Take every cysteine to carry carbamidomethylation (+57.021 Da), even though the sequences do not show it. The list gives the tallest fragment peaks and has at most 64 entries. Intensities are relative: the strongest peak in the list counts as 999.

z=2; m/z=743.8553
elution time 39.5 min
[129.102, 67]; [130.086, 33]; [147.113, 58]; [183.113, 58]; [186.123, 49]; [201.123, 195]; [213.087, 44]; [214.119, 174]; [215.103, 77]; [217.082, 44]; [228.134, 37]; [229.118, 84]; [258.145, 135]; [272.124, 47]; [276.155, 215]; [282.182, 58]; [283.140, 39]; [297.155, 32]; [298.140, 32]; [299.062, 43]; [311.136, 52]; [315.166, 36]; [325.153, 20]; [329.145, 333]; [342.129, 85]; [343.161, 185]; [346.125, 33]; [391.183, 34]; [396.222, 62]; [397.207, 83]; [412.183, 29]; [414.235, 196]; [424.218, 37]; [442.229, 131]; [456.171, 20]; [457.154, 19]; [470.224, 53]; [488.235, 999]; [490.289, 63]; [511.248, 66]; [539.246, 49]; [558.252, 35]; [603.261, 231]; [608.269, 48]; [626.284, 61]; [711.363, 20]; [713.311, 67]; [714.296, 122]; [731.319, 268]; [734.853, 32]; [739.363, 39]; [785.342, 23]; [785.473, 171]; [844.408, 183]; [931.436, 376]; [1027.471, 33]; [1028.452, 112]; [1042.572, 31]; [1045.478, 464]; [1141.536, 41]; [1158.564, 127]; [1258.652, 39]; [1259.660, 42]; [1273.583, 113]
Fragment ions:
147.113: y1
276.155: y2
391.183: y3
488.235: y4
603.261: y5
731.319: y6
844.408: y7
931.436: y8
1045.478: y9
1158.564: y10
1273.583: y11
214.119: b3
329.145: b4
442.229: b5
129.102: y1-H2O
130.086: y1-NH3
258.145: y2-H2O
470.224: y4-H2O
713.311: y6-H2O
714.296: y6-NH3
1027.471: y9-H2O
1028.452: y9-NH3
1141.536: y10-NH3
311.136: b4-H2O
424.218: b5-H2O
539.246: b6-NH3
626.284: b7-NH3
739.363: b8-NH3
186.123: a3
414.235: a5
734.853: parent-H2O++
183.113: internal-SI-H2O
201.123: internal-SI
213.087: internal-DP
215.103: internal-VD
228.134: internal-LN
229.118: internal-DL
272.124: internal-GVD
297.155: internal-LNS-H2O
315.166: internal-LNS
342.129: internal-PDE
343.161: internal-DLN
456.171: internal-QDPD
457.154: internal-DPDE
Sequence: GGVDLNSIQDPDEK
Certainty: very high, 99%
Theoretical neutral mass: 1485.6947 Da; Precursor mass error: +0.9 ppm; Intensity explained: 86%; Bonds covered: 11 of 13; From protein: Protein FAN (NSMAF, Q92636); Order not shown by the fragments: G1-V3

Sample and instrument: The biological source of the sample is Homo sapiens. Fragmented by HCD.